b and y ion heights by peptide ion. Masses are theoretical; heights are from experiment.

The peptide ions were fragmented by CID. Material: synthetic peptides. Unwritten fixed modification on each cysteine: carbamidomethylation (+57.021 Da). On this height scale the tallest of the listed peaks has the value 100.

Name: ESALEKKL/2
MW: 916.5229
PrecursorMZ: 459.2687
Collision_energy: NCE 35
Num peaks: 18
132.102 3 y1
217.082 4 b2
259.171 1 y4++
260.197 24 y2
288.119 8 b3
315.713 7 y5++
351.231 25 y6++
388.292 73 y3
393.721 70 b7++
394.747 100 y7++
401.203 10 b4
517.334 29 y4
530.246 21 b5
630.419 21 y5
658.341 5 b6
701.456 22 y6
786.436 29 b7
788.488 3 y7

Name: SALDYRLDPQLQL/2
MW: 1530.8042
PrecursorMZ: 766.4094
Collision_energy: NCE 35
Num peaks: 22
260.160 4 y2
373.245 3 y3
387.187 2 b4
467.735 8 b8++
501.303 1 y4
550.251 1 b5
580.291 7 b10++
598.356 58 y5
636.833 26 b11++
687.375 6 y11++
700.862 100 b12++
706.352 7 b6
713.383 9 y6
819.436 14 b7
826.467 5 y7
934.463 75 b8
982.568 2 y8
1031.516 2 b9
1145.631 4 y9
1159.574 14 b10
1260.658 2 y10
1272.658 32 b11

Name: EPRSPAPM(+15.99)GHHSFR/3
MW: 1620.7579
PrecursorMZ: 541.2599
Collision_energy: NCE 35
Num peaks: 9
342.172 14 y5++
409.219 21 y3
492.727 100 y8++
546.278 21 y4
620.288 29 y11++
638.326 29 b6
683.337 7 y5
724.330 7 b13++
740.359 14 y6

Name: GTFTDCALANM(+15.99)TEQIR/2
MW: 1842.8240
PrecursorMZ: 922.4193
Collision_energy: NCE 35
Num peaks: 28
288.203 4 y2
416.262 15 y3
522.219 4 b5
545.304 20 y4
546.279 1 y9++
646.352 25 y5
682.250 2 b6
719.327 2 y12++
753.287 17 b7
769.851 7 y13++
793.387 21 y6
843.385 16 y14++
866.371 29 b8
893.909 11 y15++
907.430 85 y7
937.408 14 b9
978.467 100 y8
1051.451 7 b10
1091.551 45 y9
1162.589 17 y10
1198.487 13 b11
1299.534 8 b12
1322.619 25 y11
1428.577 14 b13
1437.646 12 y12
1538.694 4 y13
1556.636 5 b14
1669.720 30 b15

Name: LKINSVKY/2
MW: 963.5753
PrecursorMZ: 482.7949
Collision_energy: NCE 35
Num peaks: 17
182.081 33 y1
235.160 2 b4++
242.186 30 b2
310.176 20 y2
328.211 1 b6++
355.270 15 b3
392.258 17 b7++
409.245 6 y3
426.253 38 y7++
469.313 6 b4
496.277 7 y4
556.345 3 b5
610.320 28 y5
655.414 46 b6
723.404 100 y6
783.509 36 b7
851.499 3 y7

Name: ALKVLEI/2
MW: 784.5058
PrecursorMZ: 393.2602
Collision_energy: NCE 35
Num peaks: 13
132.102 27 y1
185.128 27 b2
261.145 16 y2
313.223 6 b3
327.713 16 b6++
357.742 2 y6++
374.229 5 y3
412.292 6 b4
473.297 9 y4
525.376 36 b5
601.392 86 y5
654.419 100 b6
714.476 3 y6

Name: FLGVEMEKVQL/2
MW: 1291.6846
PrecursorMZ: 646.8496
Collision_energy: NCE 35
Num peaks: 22
260.160 9 y2
261.160 16 b2
318.181 14 b3
359.229 3 y3
417.250 14 b4
467.739 2 b8++
487.324 11 y4
488.263 7 y8++
517.273 7 b9++
546.292 12 b5
573.315 6 y10++
581.302 100 b10++
616.366 19 y5
677.333 8 b6
747.407 23 y6
806.375 11 b7
876.450 51 y7
934.470 9 b8
975.518 5 y8
1032.539 34 y9
1033.539 50 b9
1161.597 3 b10

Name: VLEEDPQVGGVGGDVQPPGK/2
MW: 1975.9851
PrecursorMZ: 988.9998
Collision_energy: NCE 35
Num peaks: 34
301.187 4 y3
342.202 1 b3
398.240 75 y4
471.245 3 b4
526.298 7 y5
586.272 16 b5
625.367 5 y6
696.367 21 y15++
740.394 3 y7
753.881 4 y16++
797.415 9 y8
811.383 10 b7
818.402 4 y17++
854.437 49 y9
882.924 8 y18++
910.452 51 b8
939.466 1 y19++
953.505 7 y10
967.473 11 b9
1010.527 14 y11
1024.495 6 b10
1067.548 69 y12
1123.563 33 b11
1166.616 13 y13
1180.584 8 b12
1237.606 3 b13
1294.675 2 y14
1352.633 5 b14
1391.728 46 y15
1451.701 15 b15
1506.755 7 y16
1579.760 100 b16
1635.797 1 y17
1676.813 2 b17

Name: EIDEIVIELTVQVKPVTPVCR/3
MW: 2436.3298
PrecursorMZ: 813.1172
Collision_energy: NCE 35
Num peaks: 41
243.134 3 b2
316.663 1 y5++
358.161 7 b3
414.723 15 y7++
434.218 2 y3
478.771 13 y8++
487.203 8 b4
528.305 8 y9++
531.271 6 y4
592.334 14 y10++
600.288 11 b5
632.318 10 y5
641.869 17 y11++
692.392 24 y12++
699.356 18 b6
731.387 14 y6
748.935 25 y13++
805.456 4 b14++
828.440 49 y7
853.982 6 b15++
869.998 75 y15++
903.517 6 b16++
919.532 100 y16++
941.483 8 b8
954.040 8 b17++
956.535 10 y8
976.074 12 y17++
1002.567 6 b18++
1040.595 19 y18++
1052.101 4 b19++
1054.567 13 b9
1055.603 8 y9
1098.109 37 y19++
1132.116 9 b20++
1154.651 7 y20++
1155.614 8 b10
1183.662 3 y10
1254.683 1 b11
1382.741 4 b12
1383.778 2 y12
1481.810 6 b13

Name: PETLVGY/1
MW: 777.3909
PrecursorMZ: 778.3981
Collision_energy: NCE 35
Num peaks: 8
227.103 3 b2
328.150 3 b3
338.171 100 y3
441.234 6 b4
451.255 29 y4
540.303 8 b5
552.303 3 y5
597.324 10 b6

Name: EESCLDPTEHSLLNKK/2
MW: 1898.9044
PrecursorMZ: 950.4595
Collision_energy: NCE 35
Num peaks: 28
389.251 6 y3
502.335 3 y4
506.155 1 b4
583.830 9 y10++
615.419 2 y5
619.239 2 b5
697.886 4 y12++
702.451 7 y6
734.266 15 b6
777.901 6 y13++
813.359 2 b14++
821.417 23 y14++
839.510 13 y7
877.407 10 b15++
885.938 5 y15++
932.367 53 b8
968.552 3 y8
1061.409 4 b9
1069.600 2 y9
1166.653 100 y10
1198.468 5 b10
1281.680 15 y11
1285.500 1 b11
1394.764 4 y12
1398.584 5 b12
1511.668 8 b13
1625.711 4 b14
1753.806 2 b15

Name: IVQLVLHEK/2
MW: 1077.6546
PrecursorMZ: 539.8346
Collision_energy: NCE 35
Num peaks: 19
213.160 21 b2
276.155 13 y2
313.187 1 y5++
341.218 44 b3
369.729 4 y6++
402.261 1 b7++
413.214 26 y3
433.758 58 y7++
454.302 42 b4
483.293 37 y8++
526.298 38 y4
553.371 13 b5
625.367 49 y5
666.455 12 b6
738.451 75 y6
803.514 21 b7
866.509 100 y7
932.556 14 b8
965.578 6 y8

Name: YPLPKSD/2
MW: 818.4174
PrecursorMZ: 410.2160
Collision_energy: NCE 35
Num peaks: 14
134.045 3 y1
221.077 5 y2
261.123 23 b2
280.158 12 y5++
328.684 100 y6++
343.697 4 b6++
349.172 3 y3
374.207 20 b3
446.225 59 y4
471.260 2 b4
559.309 69 y5
599.355 8 b5
656.361 39 y6
686.387 5 b6